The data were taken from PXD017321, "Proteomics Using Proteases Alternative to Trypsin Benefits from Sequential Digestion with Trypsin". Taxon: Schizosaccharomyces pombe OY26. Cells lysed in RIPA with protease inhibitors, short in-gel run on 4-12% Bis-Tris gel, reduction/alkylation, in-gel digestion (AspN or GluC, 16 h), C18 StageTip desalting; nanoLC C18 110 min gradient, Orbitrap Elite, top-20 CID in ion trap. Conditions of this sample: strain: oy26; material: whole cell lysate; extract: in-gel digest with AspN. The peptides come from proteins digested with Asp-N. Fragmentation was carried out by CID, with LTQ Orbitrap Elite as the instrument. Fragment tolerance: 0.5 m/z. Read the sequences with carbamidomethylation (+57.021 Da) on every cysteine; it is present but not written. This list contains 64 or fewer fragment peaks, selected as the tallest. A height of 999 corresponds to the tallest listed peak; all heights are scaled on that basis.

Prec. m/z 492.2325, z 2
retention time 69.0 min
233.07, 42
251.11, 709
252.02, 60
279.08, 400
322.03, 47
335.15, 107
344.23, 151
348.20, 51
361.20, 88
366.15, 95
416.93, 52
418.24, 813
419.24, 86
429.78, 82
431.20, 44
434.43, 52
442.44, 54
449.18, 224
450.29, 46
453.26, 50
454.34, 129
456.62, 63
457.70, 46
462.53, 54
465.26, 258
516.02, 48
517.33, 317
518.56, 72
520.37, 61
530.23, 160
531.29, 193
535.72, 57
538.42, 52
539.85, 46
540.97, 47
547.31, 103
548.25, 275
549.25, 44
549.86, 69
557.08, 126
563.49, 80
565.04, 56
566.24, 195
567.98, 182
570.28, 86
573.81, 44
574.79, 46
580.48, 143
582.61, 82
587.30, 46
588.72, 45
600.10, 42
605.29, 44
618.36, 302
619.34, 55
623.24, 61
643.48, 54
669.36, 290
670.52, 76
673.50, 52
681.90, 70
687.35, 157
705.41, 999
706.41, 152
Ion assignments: 361.20: y_2 +WR | 418.24: y_3 +G | 517.33: y_4 +V | 618.36: y_5 +T | 705.41: y_6 +S | 279.08: b_2 +DY | 366.15: b_3 +S | 566.24: b_5 +TV | 623.24: b_6 +G | 687.35: y_6-H2O | 348.20: b_3-H2O | 449.18: b_4-H2O | 548.25: b_5-H2O | 605.29: b_6-H2O | 251.11: a_2 | 344.23: y_2-NH3 or y_6-H2O++ | 419.24: y_3 M+1 | 450.29: b_4-H2O M+1 | 549.25: b_5-H2O M+1 | 619.34: y_5 M+1 | 706.41: y_6 M+1
Possible peptides:
1. DYSTVGWR: 99%
Elemental formula: C44H62N12O14
Calculated monoisotopic mass: 982.4508 Da
Backbone bonds with an ion: 5 of 7
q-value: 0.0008
Protein match: Probable pyruvate decarboxylase Pdc101 (pdc101, Q92345)
Protein positions: 296-303
Order not shown by the fragments: D1-Y2, W7-R8